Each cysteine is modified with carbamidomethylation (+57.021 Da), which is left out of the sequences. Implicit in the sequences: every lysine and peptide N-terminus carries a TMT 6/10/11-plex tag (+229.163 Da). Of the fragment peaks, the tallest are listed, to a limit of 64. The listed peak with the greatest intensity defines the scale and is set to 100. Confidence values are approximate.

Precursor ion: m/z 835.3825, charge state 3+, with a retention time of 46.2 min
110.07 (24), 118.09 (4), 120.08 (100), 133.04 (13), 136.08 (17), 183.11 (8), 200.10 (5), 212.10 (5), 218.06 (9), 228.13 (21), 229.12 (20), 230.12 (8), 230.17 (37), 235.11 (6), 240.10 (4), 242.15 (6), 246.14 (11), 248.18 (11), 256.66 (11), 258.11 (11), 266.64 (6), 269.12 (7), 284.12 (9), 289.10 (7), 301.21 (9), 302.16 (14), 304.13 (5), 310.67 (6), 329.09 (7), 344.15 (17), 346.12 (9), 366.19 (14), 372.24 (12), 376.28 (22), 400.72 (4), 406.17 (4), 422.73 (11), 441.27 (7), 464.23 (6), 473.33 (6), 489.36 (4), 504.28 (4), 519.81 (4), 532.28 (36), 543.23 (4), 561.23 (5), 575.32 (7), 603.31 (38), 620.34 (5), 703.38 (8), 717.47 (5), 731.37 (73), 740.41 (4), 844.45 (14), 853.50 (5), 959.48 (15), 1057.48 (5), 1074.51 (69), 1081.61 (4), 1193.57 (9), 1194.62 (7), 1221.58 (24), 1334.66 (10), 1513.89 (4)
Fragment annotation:
118.09: y1 +V
246.14: y2 +Q
406.17: y3 +C
301.21: b1 +A
372.24: b2 +A
532.28: b3 +C
603.31: b4 +A
731.37: b5 +Q
844.45: b6 +L
959.48: b7 +N[Deamidated]
1074.51: b8 +D
1221.58: b9 +F
1334.66: b10 +L
228.13: y2-H2O
229.12: y2-NH3
1057.48: b8-NH3
504.28: a3
703.38: a5
200.10: AQ internal
218.06: GC internal
230.12: QE-CO internal
240.10: QE-H2O internal
242.15: QL internal
258.11: QE internal
289.10: CQ internal
344.15: LN[Deamidated]D internal
346.12: GCQ internal
120.08: F immonium
133.04: C(cam) immonium
136.08: Y immonium
230.17: whole tag
Call: AACAQLN[Deamidated]DFLQEYGTQ[Deamidated]GCQV
Reliability: 0.35
Alternative assignments: AACAQLN[Deamidated]DFLQEYGTQGCQV picked at isotope +1 (0.30); AACAQLN[Deamidated]DFLQ[Deamidated]EYGTQGCQV (0.30)

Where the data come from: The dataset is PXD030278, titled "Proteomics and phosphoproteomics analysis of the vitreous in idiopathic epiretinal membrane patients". The sample comes from Homo sapiens. Vitreous lysed with protease and phosphatase inhibitors, acetone-precipitated, trypsin-digested, TMT-labelled, high-pH RP fractionated into 9 fractions, IMAC phosphopeptide enrichment; nanoLC-MS/MS on Orbitrap Exploris 480 with FAIMS, DDA HCD. The sample: material: vitreous humor. Proteins were subjected to digestion with trypsin. Peptides were fragmented with HCD and the spectra were recorded on Orbitrap Exploris 480.